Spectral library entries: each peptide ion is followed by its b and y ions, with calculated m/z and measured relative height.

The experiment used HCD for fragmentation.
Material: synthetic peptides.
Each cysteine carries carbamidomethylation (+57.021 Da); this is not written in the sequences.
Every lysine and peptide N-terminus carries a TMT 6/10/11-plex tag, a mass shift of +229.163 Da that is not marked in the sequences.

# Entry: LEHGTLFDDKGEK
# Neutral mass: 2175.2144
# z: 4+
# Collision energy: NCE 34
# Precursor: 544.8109
mass|Rel. Int.|assignment
305.18|43|b3(2+)
333.69|41|b4(2+)
343.25|5|b1
376.28|22|y1
384.22|51|b5(2+)
440.76|11|b6(2+)
460.30|32|y4(2+)
472.30|38|b2
505.32|5|y2
517.82|32|y5(2+)
562.34|11|y3
575.33|70|y6(2+)
609.36|14|b3
648.86|100|y7(2+)
705.41|38|y8(2+)
755.93|16|y9(2+)
767.42|5|b5
784.44|19|y10(2+)

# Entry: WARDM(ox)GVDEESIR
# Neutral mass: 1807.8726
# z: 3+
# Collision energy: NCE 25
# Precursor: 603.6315
mass|Rel. Int.|assignment
175.12|60|y1
288.20|6|y2
322.20|7|b3(2+)
375.24|34|y3
379.71|38|b4(2+)
416.25|6|b1
504.28|27|y4
531.27|8|b7(2+)
588.79|100|b8(2+)
633.32|64|y5
653.31|37|b9(2+)
717.83|44|b10(2+)
748.35|35|y6
761.35|34|b11(2+)
817.89|47|b12(2+)
847.42|7|y7
904.44|17|y8
905.45|7|b5
1051.47|10|y9

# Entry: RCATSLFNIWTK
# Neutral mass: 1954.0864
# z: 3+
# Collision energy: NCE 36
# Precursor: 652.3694
mass|Rel. Int.|assignment
332.21|1|y3(2+)
359.70|2|b4(2+)
376.28|32|y1
403.21|12|b5(2+)
459.76|24|b6(2+)
477.32|63|y2
519.30|9|y6(2+)
533.29|27|b7(2+)
590.31|100|b8(2+)
646.85|17|b9(2+)
663.40|73|y3
718.39|3|b4
739.89|2|b10(2+)
776.49|11|y4
790.42|2|b11(2+)
805.42|6|b5
890.53|18|y5
918.50|13|b6
1037.60|8|y6
1065.57|7|b7
1179.61|25|b8
1292.70|6|b9

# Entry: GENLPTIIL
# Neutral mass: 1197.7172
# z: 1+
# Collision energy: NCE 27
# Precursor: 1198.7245
mass|Rel. Int.|assignment
287.19|2|b1
416.23|11|b2
530.28|22|b3
556.37|6|y5
643.36|100|b4
740.41|5|b5
841.46|11|b6
954.55|26|b7
1067.63|13|b8

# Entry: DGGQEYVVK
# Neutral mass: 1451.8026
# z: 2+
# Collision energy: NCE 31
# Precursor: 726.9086
mass|Rel. Int.|assignment
345.20|53|b1
376.28|100|y1
402.22|11|b2
459.24|13|b3
475.34|59|y2
574.41|33|y3
587.30|27|b4
716.34|59|b5
737.48|49|y4
866.52|22|y5
879.40|48|b6
978.47|67|b7
1051.60|8|y7
1077.54|56|b8
1108.62|51|y8

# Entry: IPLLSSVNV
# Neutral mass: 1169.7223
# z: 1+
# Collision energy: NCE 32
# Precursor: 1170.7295
mass|Rel. Int.|assignment
232.13|4|y2
331.20|1|y3
343.25|100|b1
440.31|8|b2
505.26|2|y5
553.39|28|b3
618.35|1|y6
666.48|28|b4
753.51|16|b5
828.48|17|y8
840.54|18|b6
939.61|10|b7
1053.65|7|b8